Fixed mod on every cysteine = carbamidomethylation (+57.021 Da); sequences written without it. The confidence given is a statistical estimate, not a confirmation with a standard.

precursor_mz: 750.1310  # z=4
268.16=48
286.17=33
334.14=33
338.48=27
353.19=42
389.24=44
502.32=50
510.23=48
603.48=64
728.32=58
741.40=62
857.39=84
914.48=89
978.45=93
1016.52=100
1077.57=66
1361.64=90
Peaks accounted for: 389.24 is y3+; 502.32 is y4+; 1016.52 is y8+; 1361.64 is y11+; 286.17 is b3+; 914.48 is b9+; 1077.57 is b10+; 741.40 is y6-NH3+; 334.14 is int(ADF)
Putative IDs: {"ITALPPSAYYIADFISEEEEQQILEK": "90%"}
PTMs: none
Molecular formula: C137H209N29O46
Calculated mass: 2996.4907 Da
Error: +1.4 ppm
Intensity explained: 55%
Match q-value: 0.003
Protein's organism: Sordaria macrospora
Observed mass: 2996.495 Da
Stretches of unproven order: I1-A3, L4-Y9, I11-I15, S16-E18, E19-Q22, L24-K26

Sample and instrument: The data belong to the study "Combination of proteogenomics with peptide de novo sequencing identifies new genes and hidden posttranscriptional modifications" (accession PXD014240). The sample analysed here came from Sordaria macrospora. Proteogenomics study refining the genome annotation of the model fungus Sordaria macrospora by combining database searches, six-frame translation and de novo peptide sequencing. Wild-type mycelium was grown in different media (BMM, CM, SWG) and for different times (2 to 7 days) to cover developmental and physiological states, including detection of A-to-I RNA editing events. Recorded for this sample: strain: R19027 (wild type); genotype: wild type; genome: PRJNA391581; material: mycelium; time: 7 days; medium: BMM liquid medium; method: trypsin digestion, pH 8. Digestion protease: trypsin.